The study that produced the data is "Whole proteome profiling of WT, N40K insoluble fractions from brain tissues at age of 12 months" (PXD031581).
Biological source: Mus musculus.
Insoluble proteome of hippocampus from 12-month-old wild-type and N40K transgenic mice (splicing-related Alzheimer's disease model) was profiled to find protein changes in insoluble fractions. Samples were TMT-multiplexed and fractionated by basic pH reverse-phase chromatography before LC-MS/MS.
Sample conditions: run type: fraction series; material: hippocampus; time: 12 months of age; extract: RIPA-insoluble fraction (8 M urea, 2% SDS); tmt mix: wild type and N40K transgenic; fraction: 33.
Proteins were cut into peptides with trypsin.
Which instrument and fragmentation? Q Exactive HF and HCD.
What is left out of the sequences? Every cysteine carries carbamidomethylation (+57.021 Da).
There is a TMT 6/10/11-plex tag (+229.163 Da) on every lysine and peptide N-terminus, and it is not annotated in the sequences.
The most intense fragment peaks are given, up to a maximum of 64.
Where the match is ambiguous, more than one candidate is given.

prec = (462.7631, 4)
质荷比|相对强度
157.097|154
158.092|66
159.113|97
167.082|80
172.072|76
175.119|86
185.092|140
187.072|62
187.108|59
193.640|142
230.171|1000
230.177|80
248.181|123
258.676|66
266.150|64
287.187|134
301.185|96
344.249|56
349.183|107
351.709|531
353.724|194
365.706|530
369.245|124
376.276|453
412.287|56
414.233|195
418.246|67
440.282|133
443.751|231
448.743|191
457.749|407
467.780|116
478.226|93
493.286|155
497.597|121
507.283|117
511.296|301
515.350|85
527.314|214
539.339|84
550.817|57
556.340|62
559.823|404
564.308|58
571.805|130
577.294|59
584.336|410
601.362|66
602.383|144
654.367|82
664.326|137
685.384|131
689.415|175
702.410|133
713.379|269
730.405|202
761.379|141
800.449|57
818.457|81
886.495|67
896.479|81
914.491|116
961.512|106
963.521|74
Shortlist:
  RASGEPSVESSRK (99%)
Modifications: only the fixed ones
Precursor mass error: -1.8 ppm
Intensity explained: 69%
Backbone bonds with an ion: 8 of 12
Protein: Dihydropyrimidinase-related protein 2 (Dpysl2, A0AAQ4VMY7)
Location: 84-96
Protein's organism: Mus musculus
Neutral mass: 1847.023 Da
Residues whose order the peaks leave open: A2-G4, S10-R12
Peak labels: 376.276 (y1) | 353.724 (y4++) | 418.246 (y5++) | 467.780 (y6++) | 511.296 (y7++) | 559.823 (y8++) | 193.640 (b1++) | 601.362 (b4) | 301.185 (b4++) | 730.405 (b5) | 365.706 (b5++) | 414.233 (b6++) | 914.491 (b7) | 457.749 (b7++) | 507.283 (b8++) | 571.805 (b9++) | 515.350 (y2-NH3) | 602.383 (y3-NH3) | 689.415 (y4-NH3) | 818.457 (y5-NH3) | 550.817 (y8-H2O++) | 440.282 (b2-NH3) | 527.314 (b3-NH3) | 584.336 (b4-NH3) | 713.379 (b5-NH3) | 896.479 (b7-H2O) | 448.743 (b7-H2O++) | 702.410 (a5) | 886.495 (a7) | 157.097 (PS-CO internal) | 159.113 (SV-CO internal) | 167.082 (PS-H2O internal) | 185.092 (PS internal) | 187.072 (GE internal) | 187.108 (SV internal) | 230.171 (cleaved tag)